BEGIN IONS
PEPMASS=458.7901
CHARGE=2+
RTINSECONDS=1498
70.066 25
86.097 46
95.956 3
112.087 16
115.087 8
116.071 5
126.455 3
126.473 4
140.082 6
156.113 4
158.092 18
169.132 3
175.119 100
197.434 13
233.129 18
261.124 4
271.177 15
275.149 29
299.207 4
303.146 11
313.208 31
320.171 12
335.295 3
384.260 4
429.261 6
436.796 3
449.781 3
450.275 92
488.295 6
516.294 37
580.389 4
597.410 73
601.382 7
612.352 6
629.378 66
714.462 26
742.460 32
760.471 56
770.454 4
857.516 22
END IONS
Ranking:
#1 RYPVLLR	0.98
Calculated mass: 915.5654 Da
Error: +0.2 ppm
Bonds covered: 5 of 6
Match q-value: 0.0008
Protein: 5-oxoprolinase (SMACR_03136, A0A8S8ZXX1)
Protein positions: 1203-1209
Precursor neutral mass: 915.566 Da
Peak assignments:
imm(P): 70.066
imm(L/I): 86.097
imm(R-NH3): 112.087
y1-NH3: 158.092
y1: 175.119
internal YP-CO: 233.129
internal YP: 261.124
y2-NH3: 271.177
y5^2+: 299.207
b2-NH3: 303.146
b2: 320.171
y3-NH3: 384.260
precursor-H2O^2+: 449.781
precursor-NH3^2+: 450.275
a4: 488.295
b4: 516.294
y5: 597.410
a5: 601.382
b5-NH3: 612.352
b5: 629.378
a6: 714.462
b6: 742.460
y6: 760.471

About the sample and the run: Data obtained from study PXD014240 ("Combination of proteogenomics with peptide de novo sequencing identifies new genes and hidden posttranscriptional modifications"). The sample under study is from Sordaria macrospora. The sample: strain: R19027 (wild type); genotype: wild type; genome: PRJNA391581; material: mycelium; time: 7 days; medium: BMM liquid medium; method: trypsin digestion, pH 8. Proteins were cut into peptides with trypsin.